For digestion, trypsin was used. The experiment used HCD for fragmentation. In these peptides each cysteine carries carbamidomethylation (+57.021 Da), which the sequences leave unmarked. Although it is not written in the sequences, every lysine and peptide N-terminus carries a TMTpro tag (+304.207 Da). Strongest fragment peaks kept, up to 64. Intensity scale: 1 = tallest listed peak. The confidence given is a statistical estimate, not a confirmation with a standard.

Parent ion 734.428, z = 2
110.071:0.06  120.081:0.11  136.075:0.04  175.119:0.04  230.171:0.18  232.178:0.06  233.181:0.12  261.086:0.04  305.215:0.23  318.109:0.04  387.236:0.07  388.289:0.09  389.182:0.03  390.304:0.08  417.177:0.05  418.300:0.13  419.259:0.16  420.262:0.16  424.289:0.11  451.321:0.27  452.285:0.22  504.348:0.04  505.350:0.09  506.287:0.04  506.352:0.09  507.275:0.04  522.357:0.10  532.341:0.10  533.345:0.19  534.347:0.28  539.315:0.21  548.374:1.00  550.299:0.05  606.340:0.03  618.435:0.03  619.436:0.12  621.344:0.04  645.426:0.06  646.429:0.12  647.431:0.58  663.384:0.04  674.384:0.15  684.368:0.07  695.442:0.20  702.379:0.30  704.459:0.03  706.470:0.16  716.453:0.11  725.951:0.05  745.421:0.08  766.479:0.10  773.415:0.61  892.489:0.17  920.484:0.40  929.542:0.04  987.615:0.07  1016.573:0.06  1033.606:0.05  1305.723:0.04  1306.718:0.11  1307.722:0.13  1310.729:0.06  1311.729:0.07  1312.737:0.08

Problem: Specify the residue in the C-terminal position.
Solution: Lysine, K.

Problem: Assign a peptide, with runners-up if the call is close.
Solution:
#1 FSYAFPK (0.99)

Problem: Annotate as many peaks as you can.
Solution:
120.081	imm F
136.075	imm Y
305.215	intact tag
424.289	a1
451.321	y1
452.285	b1
539.315	b2
548.374	y2
674.384	a3
684.368	b3-H2O
695.442	y3
702.379	b3
745.421	a4
766.479	y4
773.415	b4
892.489	a5
920.484	b5
929.542	y5
1016.573	y6

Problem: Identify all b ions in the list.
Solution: b1, b2, b3, b4 and b5.

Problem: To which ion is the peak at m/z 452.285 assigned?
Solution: The ion b1 gives the peak at m/z 452.285; it corresponds to the first residue (F), charge 1+.

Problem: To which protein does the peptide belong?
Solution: Cyclin-C (CCNC, P24863), residues 120 to 126 (other genes whose proteins hold it: 3).

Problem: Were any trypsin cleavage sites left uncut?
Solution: No site was missed.